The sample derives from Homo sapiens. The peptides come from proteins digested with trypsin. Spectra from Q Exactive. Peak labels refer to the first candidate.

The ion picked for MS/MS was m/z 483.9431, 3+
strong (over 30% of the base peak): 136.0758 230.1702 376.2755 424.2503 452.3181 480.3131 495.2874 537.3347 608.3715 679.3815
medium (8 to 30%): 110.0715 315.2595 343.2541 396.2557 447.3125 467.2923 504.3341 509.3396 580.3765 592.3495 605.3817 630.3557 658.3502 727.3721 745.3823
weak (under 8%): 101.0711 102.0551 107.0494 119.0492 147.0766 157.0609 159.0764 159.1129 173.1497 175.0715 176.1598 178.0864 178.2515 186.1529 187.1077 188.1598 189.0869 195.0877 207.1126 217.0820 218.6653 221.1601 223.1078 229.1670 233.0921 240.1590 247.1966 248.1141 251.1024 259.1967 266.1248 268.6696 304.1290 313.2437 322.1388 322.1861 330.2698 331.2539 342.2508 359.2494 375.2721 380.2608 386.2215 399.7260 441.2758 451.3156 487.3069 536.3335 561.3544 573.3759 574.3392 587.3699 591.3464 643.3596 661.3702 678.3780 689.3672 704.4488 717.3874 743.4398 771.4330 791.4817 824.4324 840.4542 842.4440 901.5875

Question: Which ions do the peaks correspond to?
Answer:
- y1+ +K[TMT6plex], 376.2755
- y3+ +SE, 592.3495
- y4+ +S, 679.3815
- y5+ +Y, 842.4440
- b1+ +[TMT6plex]-I, 343.2541
- b2+ +H, 480.3131
- b3+ +G, 537.3347
- b4+ +A, 608.3715
- b5+ +Y, 771.4330
- b5++, 386.2215
- y1-NH3+, 359.2494
- y2-H2O+, 487.3069
- y3-H2O+, 574.3392
- y4-H2O+, 661.3702
- y5-H2O+, 824.4324
- b6-H2O+, 840.4542
- a1+, 315.2595
- a2+, 452.3181
- a3+, 509.3396
- a4+, 580.3765
- a5+, 743.4398
- internal SS-CO, 147.0766
- internal SS-H2O, 157.0609
- internal SS, 175.0715
- internal SE-CO, 189.0869
- internal HG, 195.0877
- internal SE, 217.0820
- internal YS-CO, 223.1078
- internal YS-H2O, 233.0921
- internal YS, 251.1024
- internal HGA, 266.1248
- internal AYS-H2O, 304.1290
- internal AYS, 322.1388
- imm. E, 102.0551
- imm. H, 110.0715
- imm. Y, 136.0758
- cleaved tag, 230.1702

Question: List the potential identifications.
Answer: [TMT6plex]-IHGAYSSEK[TMT6plex] (confidence 0.99)